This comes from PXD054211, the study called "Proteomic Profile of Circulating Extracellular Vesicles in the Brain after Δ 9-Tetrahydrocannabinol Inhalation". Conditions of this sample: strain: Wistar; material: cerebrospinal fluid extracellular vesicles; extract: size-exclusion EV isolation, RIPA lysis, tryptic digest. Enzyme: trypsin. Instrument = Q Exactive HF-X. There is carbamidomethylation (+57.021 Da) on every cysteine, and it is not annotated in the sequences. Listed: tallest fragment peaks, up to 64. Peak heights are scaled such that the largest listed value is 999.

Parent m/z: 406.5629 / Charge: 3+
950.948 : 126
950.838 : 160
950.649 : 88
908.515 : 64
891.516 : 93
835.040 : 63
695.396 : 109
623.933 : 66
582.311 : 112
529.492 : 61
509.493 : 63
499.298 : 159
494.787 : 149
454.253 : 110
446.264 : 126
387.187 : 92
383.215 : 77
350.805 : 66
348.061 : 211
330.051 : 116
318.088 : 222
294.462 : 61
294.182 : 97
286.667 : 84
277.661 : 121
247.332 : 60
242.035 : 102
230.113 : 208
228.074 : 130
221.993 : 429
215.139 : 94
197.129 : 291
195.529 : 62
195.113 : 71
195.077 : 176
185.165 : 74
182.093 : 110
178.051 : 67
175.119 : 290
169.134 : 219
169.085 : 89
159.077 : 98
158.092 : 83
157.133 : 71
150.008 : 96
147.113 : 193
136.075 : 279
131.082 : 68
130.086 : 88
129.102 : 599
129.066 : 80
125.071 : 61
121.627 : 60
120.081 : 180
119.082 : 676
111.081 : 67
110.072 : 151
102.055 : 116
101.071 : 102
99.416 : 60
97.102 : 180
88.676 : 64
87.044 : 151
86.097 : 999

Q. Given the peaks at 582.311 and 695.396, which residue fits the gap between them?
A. The spacing of 113.085 matches leucine or isoleucine (L/I), whose residue mass is 113.084.

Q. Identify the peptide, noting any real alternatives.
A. TQPPVLQAAHR, high, 99%

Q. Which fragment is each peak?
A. 86.097 (immonium L/I), 101.071 (immonium Q), 110.072 (immonium H), 158.092 (y1-NH3), 175.119 (y1), 230.113 (b2), 294.182 (internal-PPV), 383.215 (y3), 446.264 (y8^2), 454.253 (y4), 494.787 (y9^2), 582.311 (y5), 695.396 (y6), 891.516 (y8)

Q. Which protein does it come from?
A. Collagen alpha-3(VI) chain (Col6a3, A0A8I6AHL9), residues 3227 to 3237.

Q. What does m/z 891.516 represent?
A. m/z 891.516 corresponds to y8, i.e. the last 8 residues (PVLQAAHR), charge 1+.

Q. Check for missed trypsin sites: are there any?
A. There are none.

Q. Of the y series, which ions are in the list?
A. y1, y3, y4, y5, y6, y8 and y9.